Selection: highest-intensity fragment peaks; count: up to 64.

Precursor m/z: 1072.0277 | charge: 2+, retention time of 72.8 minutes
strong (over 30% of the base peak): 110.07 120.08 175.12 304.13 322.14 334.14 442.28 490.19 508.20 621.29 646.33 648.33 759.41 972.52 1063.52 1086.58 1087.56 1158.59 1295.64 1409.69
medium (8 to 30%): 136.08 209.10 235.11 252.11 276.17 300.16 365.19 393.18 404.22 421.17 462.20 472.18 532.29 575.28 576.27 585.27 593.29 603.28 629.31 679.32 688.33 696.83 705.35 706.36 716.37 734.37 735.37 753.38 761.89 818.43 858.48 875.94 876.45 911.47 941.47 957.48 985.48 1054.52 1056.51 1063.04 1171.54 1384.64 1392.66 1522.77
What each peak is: 175.12 y1 +R, 276.17 y2 +T, 404.22 y3 +Q, 532.29 y4 +Q, 646.33 y5 +N, 759.41 y6 +I, 858.48 y7 +V, 972.52 y8 +N, 1087.56 y9 +D, 1158.59 y10 +A, 1295.64 y11 +H, 648.33 y11^2, 1409.69 y12 +N, 705.35 y12^2, 1522.77 y13 +L, 761.89 y13^2, 818.43 y14^2 +I, 875.94 y15^2 +D, 911.47 y16^2 +A, 322.14 b3 +SSF, 393.18 b4 +A, 508.20 b5 +D, 621.29 b6 +I, 734.37 b7 +L, 985.48 b9 +NH, 1056.51 b10 +A, 1171.54 b11 +D, 1384.64 b13 +NV, 629.31 y5-NH3, 1392.66 y12-NH3, 696.83 y12-NH3^2, 753.38 y13-NH3^2, 304.13 b3-H2O, 490.19 b5-H2O, 603.28 b6-H2O, 716.37 b7-H2O, 593.29 a6, 957.48 a9, 1063.52 prec-NH3^2, 209.10 int(HA), 235.11 int(SF), 252.11 int(NH), 300.16 int(ADI), 334.14 int(FAD), 421.17 int(SFAD), 110.07 Imm-H, 120.08 Imm-F, 876.45 y15^2 isotope
What it could be:
1. SSFADILNHADNVINQQTR (very high)
Mods: none
Formula: C90H143N29O32
Monoisotopic mass: 2142.0454 Da
Error: -2.1 ppm
Share of listed intensity explained: 87%
Bonds covered: 16 of 18
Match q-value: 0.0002

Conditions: Cleaved with trypsin. Instrument: Q Exactive HF (fragmentation by HCD).